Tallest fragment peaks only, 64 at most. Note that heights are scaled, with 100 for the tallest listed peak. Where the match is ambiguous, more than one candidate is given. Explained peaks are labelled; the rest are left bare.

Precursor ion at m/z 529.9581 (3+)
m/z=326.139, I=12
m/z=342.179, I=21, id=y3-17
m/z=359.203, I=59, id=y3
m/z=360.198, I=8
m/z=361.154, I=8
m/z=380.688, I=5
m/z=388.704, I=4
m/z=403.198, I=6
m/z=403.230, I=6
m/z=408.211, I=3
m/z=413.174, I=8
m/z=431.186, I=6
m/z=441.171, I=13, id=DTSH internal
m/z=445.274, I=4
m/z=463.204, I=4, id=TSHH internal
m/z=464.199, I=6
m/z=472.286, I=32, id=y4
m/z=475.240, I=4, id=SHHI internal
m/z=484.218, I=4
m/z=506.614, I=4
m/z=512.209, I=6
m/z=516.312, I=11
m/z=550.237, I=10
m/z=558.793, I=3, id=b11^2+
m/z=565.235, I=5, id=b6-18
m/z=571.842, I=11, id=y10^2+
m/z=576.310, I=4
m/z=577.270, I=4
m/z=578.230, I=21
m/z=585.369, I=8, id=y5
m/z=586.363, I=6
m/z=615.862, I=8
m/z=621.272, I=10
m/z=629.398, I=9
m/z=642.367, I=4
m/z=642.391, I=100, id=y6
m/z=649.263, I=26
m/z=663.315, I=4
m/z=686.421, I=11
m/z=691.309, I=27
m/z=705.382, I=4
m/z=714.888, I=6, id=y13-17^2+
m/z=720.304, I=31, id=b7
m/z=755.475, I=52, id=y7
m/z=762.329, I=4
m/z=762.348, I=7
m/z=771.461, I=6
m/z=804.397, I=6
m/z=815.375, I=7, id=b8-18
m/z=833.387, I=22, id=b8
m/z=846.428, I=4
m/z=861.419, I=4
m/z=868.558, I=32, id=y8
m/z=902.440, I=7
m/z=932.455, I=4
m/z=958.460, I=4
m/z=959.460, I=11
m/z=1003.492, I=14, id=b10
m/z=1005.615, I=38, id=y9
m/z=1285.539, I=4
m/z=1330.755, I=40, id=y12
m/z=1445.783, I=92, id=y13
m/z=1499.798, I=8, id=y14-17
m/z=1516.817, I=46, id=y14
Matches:
#1 AADTSHHIIGLIPSR	99%
PTMs: none | Molecular formula: C69H114N22O21 | Matched intensity: 68% | Source protein: 3-deoxy-manno-octulosonate cytidylyltransferase (kdsB, B2ULW9) | Species: Akkermansia muciniphila | Observed mass: 1586.852 Da | Order not fixed by the main ion series: T4-S5, P13-R15

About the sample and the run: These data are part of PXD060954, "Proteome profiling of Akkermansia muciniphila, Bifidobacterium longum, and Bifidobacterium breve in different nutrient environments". Taxon: Akkermansia muciniphila ATCC BAA-835. Sample conditions: strain: ATCC BAA-835; treatment: monoculture; medium: BHI base medium; material: cell pellet; time: 24 h. Enzyme used for proteolysis: trypsin. Instrument used: timsTOF Pro.